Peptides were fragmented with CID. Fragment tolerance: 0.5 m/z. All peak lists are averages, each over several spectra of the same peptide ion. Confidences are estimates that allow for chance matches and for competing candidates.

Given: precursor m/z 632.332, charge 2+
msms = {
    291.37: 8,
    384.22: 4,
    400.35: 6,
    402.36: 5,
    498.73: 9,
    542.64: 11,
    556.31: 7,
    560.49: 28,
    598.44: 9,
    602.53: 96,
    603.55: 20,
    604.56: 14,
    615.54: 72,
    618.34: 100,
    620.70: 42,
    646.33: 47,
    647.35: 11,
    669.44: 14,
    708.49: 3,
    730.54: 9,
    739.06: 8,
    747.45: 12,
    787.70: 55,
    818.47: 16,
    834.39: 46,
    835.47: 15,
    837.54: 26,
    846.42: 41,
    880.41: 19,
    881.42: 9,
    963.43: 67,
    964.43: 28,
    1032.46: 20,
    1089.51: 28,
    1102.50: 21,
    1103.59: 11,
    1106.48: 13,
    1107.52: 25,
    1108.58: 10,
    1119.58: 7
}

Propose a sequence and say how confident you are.
[+144.1021]-RESESLWGR [near certain]

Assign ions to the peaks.
618.34 y5 | 747.45 y6 | 834.39 y7 | 963.43 y8 | 646.33 b4 | 846.42 b6 | 1032.46 b7 | 1089.51 b8 | 402.36 a2 | 818.47 a6 | 647.35 b4 13C | 835.47 y7 13C | 964.43 y8 13C

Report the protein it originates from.
Photosystem II protein D1 (psbA, P83755), residues 8 to 16.

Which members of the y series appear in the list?
y5, y6, y7 and y8.

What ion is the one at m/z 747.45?
What appears at m/z 747.45 is y6, namely the last 6 residues (ESLWGR), charge 1+.